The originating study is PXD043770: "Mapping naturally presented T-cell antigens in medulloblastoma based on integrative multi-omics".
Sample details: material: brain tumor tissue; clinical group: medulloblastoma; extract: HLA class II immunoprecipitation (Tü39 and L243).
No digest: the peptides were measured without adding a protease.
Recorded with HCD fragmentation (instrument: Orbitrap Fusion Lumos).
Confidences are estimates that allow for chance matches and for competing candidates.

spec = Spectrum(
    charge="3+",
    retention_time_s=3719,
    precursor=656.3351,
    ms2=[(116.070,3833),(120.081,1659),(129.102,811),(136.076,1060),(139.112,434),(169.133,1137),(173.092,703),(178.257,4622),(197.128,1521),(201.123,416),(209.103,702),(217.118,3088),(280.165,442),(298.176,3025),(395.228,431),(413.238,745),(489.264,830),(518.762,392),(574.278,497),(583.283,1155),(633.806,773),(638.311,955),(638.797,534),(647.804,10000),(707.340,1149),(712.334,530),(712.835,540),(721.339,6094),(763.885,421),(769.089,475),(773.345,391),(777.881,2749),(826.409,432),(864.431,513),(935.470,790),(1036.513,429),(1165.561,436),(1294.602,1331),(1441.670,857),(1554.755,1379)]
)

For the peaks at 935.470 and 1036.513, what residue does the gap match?
Taking the difference yields 101.043, in agreement with threonine (T), residue mass 101.048.

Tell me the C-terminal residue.
It is proline (P).

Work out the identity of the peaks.
  116.070 y1
  217.118 y2
  413.238 y4
  209.103 b2
  864.431 b8
  935.470 b9
  1036.513 b10
  518.762 b10^2
  1165.561 b11
  583.283 b11^2
  1294.602 b12
  647.804 b12^2
  1441.670 b13
  721.339 b13^2
  1554.755 b14
  777.881 b14^2
  826.409 b15^2
  298.176 y3-H2O
  395.228 y4-H2O
  574.278 b11-H2O^2
  638.797 b12-H2O^2
  712.334 b13-H2O^2
  169.133 int(PV-CO)
  173.092 int(AT)
  197.128 int(PV)
  201.123 int(VT)
  120.081 imm(F)
  712.835 b13-H2O^2 isotope

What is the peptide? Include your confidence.
AHGERAELATEEFLPVTP, firm

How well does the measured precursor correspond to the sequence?
The calculated m/z equals 656.3338; accordingly, the error equals +2.0 ppm.